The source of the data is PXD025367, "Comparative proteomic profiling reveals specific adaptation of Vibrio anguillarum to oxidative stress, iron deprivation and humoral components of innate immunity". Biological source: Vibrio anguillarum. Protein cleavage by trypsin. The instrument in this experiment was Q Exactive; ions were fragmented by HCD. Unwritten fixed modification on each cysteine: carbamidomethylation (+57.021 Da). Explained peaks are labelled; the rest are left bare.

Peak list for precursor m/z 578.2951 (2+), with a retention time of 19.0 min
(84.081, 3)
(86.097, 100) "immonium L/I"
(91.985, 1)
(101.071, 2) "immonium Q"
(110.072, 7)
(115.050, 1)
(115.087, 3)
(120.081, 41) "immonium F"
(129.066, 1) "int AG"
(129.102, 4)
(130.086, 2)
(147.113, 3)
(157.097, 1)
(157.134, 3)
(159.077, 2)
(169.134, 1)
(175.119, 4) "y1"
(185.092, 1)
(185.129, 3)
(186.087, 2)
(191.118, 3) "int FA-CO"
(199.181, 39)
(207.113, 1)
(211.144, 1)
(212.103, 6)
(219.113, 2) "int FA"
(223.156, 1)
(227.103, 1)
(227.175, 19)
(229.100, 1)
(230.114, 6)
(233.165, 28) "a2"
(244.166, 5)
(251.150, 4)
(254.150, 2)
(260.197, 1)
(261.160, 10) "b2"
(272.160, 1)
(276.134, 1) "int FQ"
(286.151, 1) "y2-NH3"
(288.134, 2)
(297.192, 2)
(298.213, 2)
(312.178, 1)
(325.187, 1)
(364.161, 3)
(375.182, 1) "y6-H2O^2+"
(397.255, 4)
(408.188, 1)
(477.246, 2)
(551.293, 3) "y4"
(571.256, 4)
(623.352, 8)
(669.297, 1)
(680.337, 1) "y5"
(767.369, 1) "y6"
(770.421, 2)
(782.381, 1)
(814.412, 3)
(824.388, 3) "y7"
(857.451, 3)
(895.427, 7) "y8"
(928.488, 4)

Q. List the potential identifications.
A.
1) LFAGSETFQR	99%
Further peaks fit a co-eluting peptide: ILASFPEHLK, charge 2, m/z 577.83; its peaks: 147.113 y1; 227.175 b2; 260.197 y2; 298.213 b3; 397.255 y3; 623.352 y5; 770.421 y6; 857.451 y7; 928.488 y8